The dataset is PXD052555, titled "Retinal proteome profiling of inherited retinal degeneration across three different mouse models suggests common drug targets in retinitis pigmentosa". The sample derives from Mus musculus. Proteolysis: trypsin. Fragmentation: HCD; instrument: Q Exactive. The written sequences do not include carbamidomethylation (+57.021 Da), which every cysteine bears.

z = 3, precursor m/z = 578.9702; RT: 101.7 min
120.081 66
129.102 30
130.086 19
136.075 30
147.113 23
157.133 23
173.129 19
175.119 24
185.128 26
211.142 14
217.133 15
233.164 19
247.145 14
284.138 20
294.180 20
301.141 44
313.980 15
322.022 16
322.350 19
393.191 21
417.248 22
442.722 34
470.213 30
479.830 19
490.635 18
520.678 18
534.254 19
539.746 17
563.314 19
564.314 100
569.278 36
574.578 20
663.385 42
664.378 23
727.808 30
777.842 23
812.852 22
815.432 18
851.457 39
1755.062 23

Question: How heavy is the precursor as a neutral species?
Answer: 1733.889 Da, where the mass equals 3 times (m/z − 1.00728).

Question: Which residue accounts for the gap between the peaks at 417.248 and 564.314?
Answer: With a residue mass of 147.068, phenylalanine (F) matches the gap of 147.066.

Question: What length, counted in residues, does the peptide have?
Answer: Peptide length = 15 residues.

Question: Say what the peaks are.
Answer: 175.119 [y1 +R] | 417.248 [y3 +IE] | 564.314 [y4 +F] | 663.385 [y5 +V] | 851.457 [y7 +ST] | 470.213 [b4] | 569.278 [b5 +V] | 442.722 [b8++ +PFA] | 120.081 [imm(F)]

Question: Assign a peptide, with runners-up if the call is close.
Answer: GFHQVPFASTVFIER - 0.99